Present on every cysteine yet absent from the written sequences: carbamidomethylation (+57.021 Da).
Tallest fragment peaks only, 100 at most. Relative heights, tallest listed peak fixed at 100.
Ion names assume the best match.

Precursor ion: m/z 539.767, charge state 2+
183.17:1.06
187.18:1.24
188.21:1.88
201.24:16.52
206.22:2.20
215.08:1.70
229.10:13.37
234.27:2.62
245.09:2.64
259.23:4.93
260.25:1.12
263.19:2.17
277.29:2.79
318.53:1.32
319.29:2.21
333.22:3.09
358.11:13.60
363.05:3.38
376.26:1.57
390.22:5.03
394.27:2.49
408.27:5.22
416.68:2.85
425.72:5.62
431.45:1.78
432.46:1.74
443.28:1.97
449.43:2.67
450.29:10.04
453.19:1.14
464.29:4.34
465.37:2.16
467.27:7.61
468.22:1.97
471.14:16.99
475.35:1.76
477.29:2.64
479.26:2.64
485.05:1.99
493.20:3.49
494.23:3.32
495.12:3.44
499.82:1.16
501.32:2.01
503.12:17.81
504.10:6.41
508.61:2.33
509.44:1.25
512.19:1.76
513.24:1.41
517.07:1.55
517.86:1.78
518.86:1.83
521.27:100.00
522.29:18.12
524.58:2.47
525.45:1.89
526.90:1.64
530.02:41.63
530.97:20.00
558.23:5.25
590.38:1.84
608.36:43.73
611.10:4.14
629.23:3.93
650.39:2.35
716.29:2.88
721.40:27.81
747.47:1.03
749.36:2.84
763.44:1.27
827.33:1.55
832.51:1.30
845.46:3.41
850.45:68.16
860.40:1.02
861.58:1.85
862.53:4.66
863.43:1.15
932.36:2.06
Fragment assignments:
234.27: y2 +SK
363.05: y3 +E
450.29: y4 +S
521.27: y5 +A
608.36: y6 +S
721.40: y7 +I
850.45: y8 +E
425.72: y8^2+
229.10: b2 +DI
358.11: b3 +E
471.14: b4 +I
558.23: b5 +S
629.23: b6 +A
716.29: b7 +S
845.46: b8 +E
932.36: b9 +S
201.24: a2
522.29: y5 isotope
Sequences that fit:
1. DIEISASESK | almost certain
Modifications: none | Theoretical neutral mass: 1077.5190 Da | Cleavages seen: 8 of 9 | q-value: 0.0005 | Protein match: Exosome complex component RRP45 (RRP45, Q05636) | Protein positions: 4-13 | Organism: Saccharomyces cerevisiae | Precursor neutral mass: 1077.519 Da

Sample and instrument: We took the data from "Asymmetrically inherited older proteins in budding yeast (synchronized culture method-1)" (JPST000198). Species of origin: Saccharomyces cerevisiae. Experimental condition: material: daughter cells; treatment: alpha-factor synchronization; time: one cell cycle after G1 release; fraction: fraction 1. Enzyme used for proteolysis: trypsin. Mass spectrometer: LTQ Orbitrap. The fragment scans are low resolution (about ±0.5 m/z).